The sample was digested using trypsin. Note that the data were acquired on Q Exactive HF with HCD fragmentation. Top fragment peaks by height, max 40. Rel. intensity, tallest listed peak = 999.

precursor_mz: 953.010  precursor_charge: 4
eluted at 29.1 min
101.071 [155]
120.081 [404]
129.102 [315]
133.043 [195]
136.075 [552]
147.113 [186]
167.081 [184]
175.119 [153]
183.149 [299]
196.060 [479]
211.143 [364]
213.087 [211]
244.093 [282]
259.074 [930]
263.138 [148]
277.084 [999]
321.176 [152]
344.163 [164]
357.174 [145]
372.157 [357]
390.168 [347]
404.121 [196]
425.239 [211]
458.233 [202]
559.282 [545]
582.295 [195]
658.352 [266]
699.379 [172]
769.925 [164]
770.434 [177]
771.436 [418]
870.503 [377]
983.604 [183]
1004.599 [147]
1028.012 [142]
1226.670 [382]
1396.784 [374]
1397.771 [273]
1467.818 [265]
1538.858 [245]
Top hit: EM[+15.9949]LPLVDKPLIQYVVNEC[+57.0215]IAAGINEIVLVTHSSK
Match probability: 0.90
Intensity explained: 81%
Backbone bonds with an ion: 14 of 33
Explained peaks:
- y1, 147.11
- y3, 321.18
- y4, 458.23
- y5, 559.28
- y6, 658.35
- y7, 771.44
- y8, 870.50
- y11, 1226.67
- y13, 1396.78
- y14, 1467.82
- y15, 1538.86
- y15^2, 769.93
- b2, 277.08
- b3, 390.17
- b6, 699.38
- y1-H2O, 129.10
- b2-CH4SO, 213.09
- b2-H2O, 259.07
- b3-H2O, 372.16
- b5-H2O, 582.30
- int(LP-CO), 183.15
- int(LP), 211.14
- int(NE), 244.09
- int(YV), 263.14
- int(INE), 357.17
- int(NEC[+57.0215]), 404.12
- int(PLVD), 425.24
- imm(Q), 101.07
- imm(C(cam)), 133.04
- imm(Y), 136.08